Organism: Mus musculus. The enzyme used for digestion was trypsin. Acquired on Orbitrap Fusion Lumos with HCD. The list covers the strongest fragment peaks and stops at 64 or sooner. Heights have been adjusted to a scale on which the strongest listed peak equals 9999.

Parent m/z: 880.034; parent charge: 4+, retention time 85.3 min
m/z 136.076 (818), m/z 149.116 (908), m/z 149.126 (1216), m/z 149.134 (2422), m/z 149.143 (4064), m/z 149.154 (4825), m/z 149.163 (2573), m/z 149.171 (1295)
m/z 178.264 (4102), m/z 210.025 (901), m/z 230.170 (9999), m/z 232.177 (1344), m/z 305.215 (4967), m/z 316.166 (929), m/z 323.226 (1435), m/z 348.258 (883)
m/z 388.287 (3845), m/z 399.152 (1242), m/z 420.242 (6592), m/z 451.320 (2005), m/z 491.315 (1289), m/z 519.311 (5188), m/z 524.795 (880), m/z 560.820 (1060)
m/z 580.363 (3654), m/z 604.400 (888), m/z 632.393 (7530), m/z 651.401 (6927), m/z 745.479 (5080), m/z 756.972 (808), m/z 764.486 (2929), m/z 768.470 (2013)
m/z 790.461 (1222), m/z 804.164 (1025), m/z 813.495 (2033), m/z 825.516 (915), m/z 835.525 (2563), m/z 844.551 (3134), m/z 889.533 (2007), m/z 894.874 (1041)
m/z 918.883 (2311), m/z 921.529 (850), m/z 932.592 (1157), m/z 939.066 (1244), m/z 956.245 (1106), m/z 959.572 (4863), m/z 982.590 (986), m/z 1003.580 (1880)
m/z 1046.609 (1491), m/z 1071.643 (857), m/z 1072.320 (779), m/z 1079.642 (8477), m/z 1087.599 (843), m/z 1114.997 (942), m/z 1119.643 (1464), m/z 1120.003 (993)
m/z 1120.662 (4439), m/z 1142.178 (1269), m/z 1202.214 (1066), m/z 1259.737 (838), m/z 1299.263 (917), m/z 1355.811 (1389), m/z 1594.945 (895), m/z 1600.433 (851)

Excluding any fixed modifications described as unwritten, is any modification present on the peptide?
Yes. On the peptide: a TMTpro tag on the N-terminus, a TMTpro tag on K9, a TMTpro tag on K14 and a TMTpro tag on K20.

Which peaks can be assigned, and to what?
305.215 whole tag, 316.166 int. PFA, 420.242 b1, 491.315 a2, 519.311 b2, 580.363 y2, 604.400 a3, 632.393 b3, 651.401 y3, 745.479 b4, 764.486 y4, 768.470 b9++, 790.461 int. EVEK[TMTpro], 813.495 b14+++, 835.525 y5, 844.551 b5, 889.533 b11++, 894.874 b16+++, 932.592 int. PFAIAK[TMTpro], 939.066 b12++, 956.245 b18+++, 959.572 b6, 982.590 y6, 1003.580 b13++, 1046.609 b7, 1079.642 y7

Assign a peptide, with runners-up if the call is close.
[TMTpro]-DVIIVDSGK[TMTpro]IEVEK[TMTpro]PFAIAK[TMTpro]E (99%)

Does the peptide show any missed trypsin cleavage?
2 (after K9 and K20).

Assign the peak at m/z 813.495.
The identity of the m/z 813.495 peak is b14+++: the first 14 residues (DVIIVDSGKIEVEK), charge 3+.

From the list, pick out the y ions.
y2, y3, y4, y5, y6 and y7.

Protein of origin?
Peptidyl-prolyl cis-trans isomerase B (Ppib, P24369), residues 196 to 216.